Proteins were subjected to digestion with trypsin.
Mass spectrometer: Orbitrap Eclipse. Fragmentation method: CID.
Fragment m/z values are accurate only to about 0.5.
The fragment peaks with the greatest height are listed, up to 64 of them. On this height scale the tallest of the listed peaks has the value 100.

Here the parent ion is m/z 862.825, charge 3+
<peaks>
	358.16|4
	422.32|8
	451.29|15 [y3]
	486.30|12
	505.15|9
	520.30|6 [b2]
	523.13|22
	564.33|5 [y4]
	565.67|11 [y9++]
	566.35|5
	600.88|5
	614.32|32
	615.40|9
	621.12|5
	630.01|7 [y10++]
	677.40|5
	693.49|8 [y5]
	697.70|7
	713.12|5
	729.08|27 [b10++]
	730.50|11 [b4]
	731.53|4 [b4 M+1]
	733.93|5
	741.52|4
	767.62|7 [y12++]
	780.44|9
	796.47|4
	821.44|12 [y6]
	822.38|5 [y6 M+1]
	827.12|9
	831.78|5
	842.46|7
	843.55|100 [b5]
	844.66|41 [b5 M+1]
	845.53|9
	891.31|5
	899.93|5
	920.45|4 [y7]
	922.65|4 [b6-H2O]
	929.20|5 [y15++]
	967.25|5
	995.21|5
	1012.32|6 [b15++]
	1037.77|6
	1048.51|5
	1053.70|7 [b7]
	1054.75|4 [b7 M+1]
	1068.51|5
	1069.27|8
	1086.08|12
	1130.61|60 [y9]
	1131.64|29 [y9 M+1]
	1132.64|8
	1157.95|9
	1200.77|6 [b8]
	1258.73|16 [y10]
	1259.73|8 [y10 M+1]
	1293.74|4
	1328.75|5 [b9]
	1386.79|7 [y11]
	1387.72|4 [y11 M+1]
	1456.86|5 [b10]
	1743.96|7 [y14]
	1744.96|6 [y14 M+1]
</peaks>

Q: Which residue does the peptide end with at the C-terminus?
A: Arginine, symbol R.

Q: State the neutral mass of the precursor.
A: Neutral mass = 3 × (m/z − 1.00728) = 2585.453 Da.

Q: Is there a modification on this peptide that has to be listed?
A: Yes, record a TMTpro tag on the N-terminus.

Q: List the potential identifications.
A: {"(+304.21)-TNPLIPLFQQPLVQEIFER": 0.99}